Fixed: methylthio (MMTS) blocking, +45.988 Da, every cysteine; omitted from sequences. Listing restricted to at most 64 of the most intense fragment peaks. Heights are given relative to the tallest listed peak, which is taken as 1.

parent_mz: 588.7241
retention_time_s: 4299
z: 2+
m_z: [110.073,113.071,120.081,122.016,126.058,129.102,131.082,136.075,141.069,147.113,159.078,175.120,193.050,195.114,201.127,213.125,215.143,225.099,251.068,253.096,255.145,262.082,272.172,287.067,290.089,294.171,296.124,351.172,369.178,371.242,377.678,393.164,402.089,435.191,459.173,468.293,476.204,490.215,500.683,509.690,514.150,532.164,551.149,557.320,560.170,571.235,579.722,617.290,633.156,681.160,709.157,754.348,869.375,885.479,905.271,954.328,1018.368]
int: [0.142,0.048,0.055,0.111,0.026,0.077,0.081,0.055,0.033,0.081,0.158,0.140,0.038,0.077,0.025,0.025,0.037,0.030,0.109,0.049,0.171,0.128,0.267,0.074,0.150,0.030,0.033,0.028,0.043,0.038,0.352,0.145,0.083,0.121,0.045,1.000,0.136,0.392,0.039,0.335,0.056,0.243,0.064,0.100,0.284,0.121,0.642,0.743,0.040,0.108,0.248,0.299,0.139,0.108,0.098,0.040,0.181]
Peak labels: y1 = 175.120; y2 = 272.172; y3 = 371.242; y4 = 468.293; y5 = 617.290; y6 = 754.348; y6++ = 377.678; y7 = 869.375; y7++ = 435.191; y8 = 1018.368; y8++ = 509.690; b2 = 159.078; b6 = 709.157; b8 = 905.271; y2-NH3 = 255.145; y8-H2O++ = 500.683; a2 = 131.082; a6 = 681.160; p-H2O++ = 579.722; int CDH = 402.089; imm H = 110.073
First choice: GTCDHCPVPR (99%)
PTMs: only the fixed ones
Calculated monoisotopic mass: 1175.4344 Da
Mass error: -0.7 ppm
Explained intensity: 63%
Backbone bonds with an ion: 8 of 9
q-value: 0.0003

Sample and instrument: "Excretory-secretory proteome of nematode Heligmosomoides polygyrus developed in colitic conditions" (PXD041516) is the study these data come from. The biological material was derived from Heligmosomoides polygyrus bakeri. Recorded for this sample: material: excretory-secretory products; time: L4 stage (6 days post infection). Proteolysis was carried out with trypsin. Tandem mass spectra were obtained on LTQ Orbitrap Elite.